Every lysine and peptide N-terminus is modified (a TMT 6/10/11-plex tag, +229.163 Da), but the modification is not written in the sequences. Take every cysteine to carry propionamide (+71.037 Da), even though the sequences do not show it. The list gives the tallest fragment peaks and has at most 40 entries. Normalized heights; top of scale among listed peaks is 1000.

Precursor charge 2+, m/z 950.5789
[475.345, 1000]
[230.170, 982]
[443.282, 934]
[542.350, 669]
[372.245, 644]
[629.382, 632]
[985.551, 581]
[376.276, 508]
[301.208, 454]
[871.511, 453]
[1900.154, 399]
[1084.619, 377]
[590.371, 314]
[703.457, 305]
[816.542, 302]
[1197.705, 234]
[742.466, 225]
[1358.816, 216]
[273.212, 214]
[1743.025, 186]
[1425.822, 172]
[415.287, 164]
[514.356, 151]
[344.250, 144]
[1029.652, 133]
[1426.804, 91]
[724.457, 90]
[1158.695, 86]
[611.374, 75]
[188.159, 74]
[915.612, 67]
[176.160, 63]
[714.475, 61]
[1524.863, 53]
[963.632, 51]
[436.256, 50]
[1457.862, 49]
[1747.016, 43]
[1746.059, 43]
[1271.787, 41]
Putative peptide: AAAVSLENVLLDVK (confidence 99%)
Formula: C80[13C]8H152N18[15N]2O25
Calculated mass: 1899.1447 Da
Error: -0.7 ppm
Matched intensity: 94%
Backbone bonds with an ion: 13 of 13
Precursor neutral mass: 1899.143 Da
Stretches of unproven order: none
Ions assigned: 230.170 -> tag ion, 273.212 -> a1, 301.208 -> b1, 344.250 -> a2, 372.245 -> b2, 376.276 -> y1, 415.287 -> a3, 443.282 -> b3, 475.345 -> y2, 514.356 -> a4, 542.350 -> b4, 590.371 -> y3, 611.374 -> b5-H2O, 629.382 -> b5, 703.457 -> y4, 714.475 -> a6, 724.457 -> b6-H2O, 742.466 -> b6, 816.542 -> y5, 871.511 -> b7, 915.612 -> y6, 985.551 -> b8, 1029.652 -> y7, 1084.619 -> b9, 1158.695 -> y8, 1197.705 -> b10, 1271.787 -> y9, 1358.816 -> y10, 1425.822 -> b12, 1900.154 -> precursor

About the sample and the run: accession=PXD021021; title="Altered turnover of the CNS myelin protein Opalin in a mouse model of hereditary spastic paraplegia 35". The sample derives from Mus musculus. Sample details: material: brain myelin; mixed conditions: wild type and FA2H knockout at 6, 13 and 17 months. Proteolysis: trypsin. Measured on LTQ Orbitrap Velos. Multiply charged fragments may be listed at their singly charged m/z, since the data were charge-deconvoluted.